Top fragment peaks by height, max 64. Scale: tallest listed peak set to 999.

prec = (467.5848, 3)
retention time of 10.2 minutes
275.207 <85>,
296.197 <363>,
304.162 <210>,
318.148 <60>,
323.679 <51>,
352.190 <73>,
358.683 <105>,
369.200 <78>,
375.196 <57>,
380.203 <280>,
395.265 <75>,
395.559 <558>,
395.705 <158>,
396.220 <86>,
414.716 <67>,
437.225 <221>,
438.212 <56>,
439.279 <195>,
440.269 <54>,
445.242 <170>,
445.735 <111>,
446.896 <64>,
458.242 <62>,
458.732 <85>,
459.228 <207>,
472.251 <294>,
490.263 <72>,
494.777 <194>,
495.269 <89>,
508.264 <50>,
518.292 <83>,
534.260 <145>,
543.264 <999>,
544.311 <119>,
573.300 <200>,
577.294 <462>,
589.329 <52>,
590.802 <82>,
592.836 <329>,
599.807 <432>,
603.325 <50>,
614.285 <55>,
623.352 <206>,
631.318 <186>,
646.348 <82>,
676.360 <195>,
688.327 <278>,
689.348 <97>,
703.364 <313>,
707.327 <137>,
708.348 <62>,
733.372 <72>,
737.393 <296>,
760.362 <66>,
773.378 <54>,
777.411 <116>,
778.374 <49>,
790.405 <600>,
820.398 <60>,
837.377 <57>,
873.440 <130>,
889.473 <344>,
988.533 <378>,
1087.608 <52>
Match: DTPVVVSGGANEKK
Est. probability: 0.99
Next best: none close
Modified residues: none | Monoisotopic mass: 1399.7307 Da | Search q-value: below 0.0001 | Observed mass: 1399.733 Da
Assignments:
275.21  y2
296.20  internal PVV
323.68  y6 2+
352.19  y7 2+
395.27  internal PVVV
395.56  y12 3+
395.71  y8 2+
445.24  y9 2+
494.78  y10 2+
518.29  y4
544.31  y11 2+
589.33  y5
592.84  y12 2+
646.35  y6
773.38  y8-NH3
790.41  y8
889.47  y9
988.53  y10
1087.61  y11
Probably mixed in: ASTVSSLDR, 2+, precursor 468.24. Ions: y4 490.26, y5 577.29, y6 676.36, y7 777.41

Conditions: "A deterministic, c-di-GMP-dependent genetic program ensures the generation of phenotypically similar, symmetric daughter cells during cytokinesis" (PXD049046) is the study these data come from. Derived from Myxococcus xanthus. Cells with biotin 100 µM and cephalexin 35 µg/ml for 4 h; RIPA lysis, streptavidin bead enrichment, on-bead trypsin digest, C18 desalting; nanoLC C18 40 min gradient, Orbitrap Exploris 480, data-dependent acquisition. The peptides result from digestion with trypsin. The spectra come from Orbitrap Exploris 480, and fragmentation was by HCD.